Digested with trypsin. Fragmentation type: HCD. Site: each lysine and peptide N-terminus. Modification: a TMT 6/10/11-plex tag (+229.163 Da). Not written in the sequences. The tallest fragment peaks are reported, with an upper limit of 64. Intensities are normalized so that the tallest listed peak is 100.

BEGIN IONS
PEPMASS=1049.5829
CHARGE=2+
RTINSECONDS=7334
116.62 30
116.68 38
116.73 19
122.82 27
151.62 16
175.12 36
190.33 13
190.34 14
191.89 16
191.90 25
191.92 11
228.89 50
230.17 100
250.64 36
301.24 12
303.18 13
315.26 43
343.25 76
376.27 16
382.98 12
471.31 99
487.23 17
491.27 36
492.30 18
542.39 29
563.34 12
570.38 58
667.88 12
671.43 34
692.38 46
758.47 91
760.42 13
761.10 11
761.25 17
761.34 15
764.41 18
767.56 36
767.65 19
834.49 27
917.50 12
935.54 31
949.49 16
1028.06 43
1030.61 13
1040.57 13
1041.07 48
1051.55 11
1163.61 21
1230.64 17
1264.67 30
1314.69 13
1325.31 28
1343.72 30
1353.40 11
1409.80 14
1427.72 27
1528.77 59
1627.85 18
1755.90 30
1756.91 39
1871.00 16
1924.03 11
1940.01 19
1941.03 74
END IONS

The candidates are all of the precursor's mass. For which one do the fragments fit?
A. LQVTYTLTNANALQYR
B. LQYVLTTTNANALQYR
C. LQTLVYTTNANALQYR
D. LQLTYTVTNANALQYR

Answer A: LQVTYTLTNANALQYR.

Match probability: 99%
Fragment matches: 230.17 [intact tag] | 471.31 [b(2)] | 343.25 [b(1)] | 1528.77 [y(13)] | 570.38 [b(3)] | 1041.07 [parent-NH3²⁺] | 315.26 [a(1)] | 1756.91 [y(15) 13C] | 175.12 [y(1)] | 671.43 [b(4)] | 935.54 [b(6)] | 1755.90 [y(15)] | 1264.67 [y(11)] | 542.39 [a(3)] | 834.49 [b(5)] | 1427.72 [y(12)] | 1163.61 [y(10)] | 1627.85 [y(14)] | 764.41 [y(6)] | 949.49 [y(8)] | 1030.61 [b(7)-H2O] | 1040.57 [parent-H2O²⁺] | 1924.03 [b(15)]